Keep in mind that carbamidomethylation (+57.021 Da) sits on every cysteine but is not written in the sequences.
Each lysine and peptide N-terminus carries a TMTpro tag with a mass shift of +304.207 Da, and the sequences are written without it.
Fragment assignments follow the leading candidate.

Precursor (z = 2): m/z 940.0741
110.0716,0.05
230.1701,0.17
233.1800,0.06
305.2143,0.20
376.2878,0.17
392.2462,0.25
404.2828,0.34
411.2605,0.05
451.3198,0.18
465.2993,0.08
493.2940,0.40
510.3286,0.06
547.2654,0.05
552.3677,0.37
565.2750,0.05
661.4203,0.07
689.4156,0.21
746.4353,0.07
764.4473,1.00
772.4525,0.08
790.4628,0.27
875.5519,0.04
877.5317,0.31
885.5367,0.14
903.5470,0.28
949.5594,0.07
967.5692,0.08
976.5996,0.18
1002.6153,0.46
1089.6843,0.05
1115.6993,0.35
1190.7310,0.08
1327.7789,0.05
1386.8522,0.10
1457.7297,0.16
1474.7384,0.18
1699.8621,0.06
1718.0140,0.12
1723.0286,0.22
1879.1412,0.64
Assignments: {"451.3198": "y1", "552.3677": "y2", "764.4473": "y4", "877.5317": "y5", "976.5996": "y6", "1089.6843": "y7", "1190.7310": "y8", "1386.8522": "y10", "392.2462": "b1", "493.2940": "b2", "689.4156": "b4", "790.4628": "b5", "903.5470": "b6", "1002.6153": "b7", "1115.6993": "b8", "1327.7789": "b10", "746.4353": "y4-H2O", "772.4525": "b5-H2O", "885.5367": "b6-H2O", "465.2993": "a2", "661.4203": "a4", "875.5519": "a6", "1879.1412": "prec", "411.2605": "internal-PVTI", "510.3286": "internal-PVTIV", "305.2143": "intact tag"}
Ranked matches:
* STPVTIVLPDTK, secure, 99%
Mods: only the fixed ones
Elemental formula: C73[13C]14H149N15[15N]4O25
Monoisotopic mass: 1878.1323 Da
Explained intensity: 77%
Protein match: 116 kDa U5 small nuclear ribonucleoprotein component (EFTUD2, A0A9F2N6V5)
Species: Python bivittatus
Residues whose order the peaks leave open: P3-V4, P9-D10

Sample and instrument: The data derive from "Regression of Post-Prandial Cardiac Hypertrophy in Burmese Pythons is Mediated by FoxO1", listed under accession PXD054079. The sample originates from Python bivittatus. Conditions of this sample: material: heart ventricle tissue; mixed: pooled feeding timepoints (TMT multiplex). Protease: trypsin. Analysis was carried out on Q Exactive HF-X. Fragments with a clear isotope pattern were recalculated as singly charged ions.